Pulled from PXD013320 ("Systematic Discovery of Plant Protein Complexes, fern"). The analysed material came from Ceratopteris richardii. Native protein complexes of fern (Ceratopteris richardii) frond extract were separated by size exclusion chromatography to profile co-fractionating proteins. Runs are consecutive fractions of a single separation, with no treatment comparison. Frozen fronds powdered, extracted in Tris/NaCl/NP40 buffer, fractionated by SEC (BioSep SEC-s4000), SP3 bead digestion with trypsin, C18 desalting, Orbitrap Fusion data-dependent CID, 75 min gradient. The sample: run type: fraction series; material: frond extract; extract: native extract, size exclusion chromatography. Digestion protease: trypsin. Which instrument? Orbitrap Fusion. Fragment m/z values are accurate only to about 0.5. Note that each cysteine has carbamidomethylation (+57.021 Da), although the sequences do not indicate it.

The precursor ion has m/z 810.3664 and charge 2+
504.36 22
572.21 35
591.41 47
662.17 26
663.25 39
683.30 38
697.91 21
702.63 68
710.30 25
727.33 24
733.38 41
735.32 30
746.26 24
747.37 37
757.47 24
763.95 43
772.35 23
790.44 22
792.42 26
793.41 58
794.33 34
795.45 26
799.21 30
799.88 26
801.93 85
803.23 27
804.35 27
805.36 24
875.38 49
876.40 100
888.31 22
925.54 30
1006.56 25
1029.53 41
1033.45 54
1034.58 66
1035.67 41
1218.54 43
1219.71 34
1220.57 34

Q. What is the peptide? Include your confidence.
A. SENAGGASAAAAASEAER
Certainty: 99%

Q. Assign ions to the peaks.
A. 504.36: y4, 591.41: y5 +S, 662.17: y6 +A, 733.38: y7 +A, 804.35: y8 +A, 875.38: y9 +A, 1033.45: y11 +SA, 1218.54: y14 +GGA, 1029.53: b13, 727.33: b9-H2O, 1219.71: y14+i

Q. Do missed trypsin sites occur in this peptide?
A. It has none.

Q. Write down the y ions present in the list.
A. y4, y5, y6, y7, y8, y9, y11 and y14.

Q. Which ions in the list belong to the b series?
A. b13.

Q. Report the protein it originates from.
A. Protein kinase domain-containing protein (KP509_32G013600, A0A8T2QSK1), residues 321 to 338.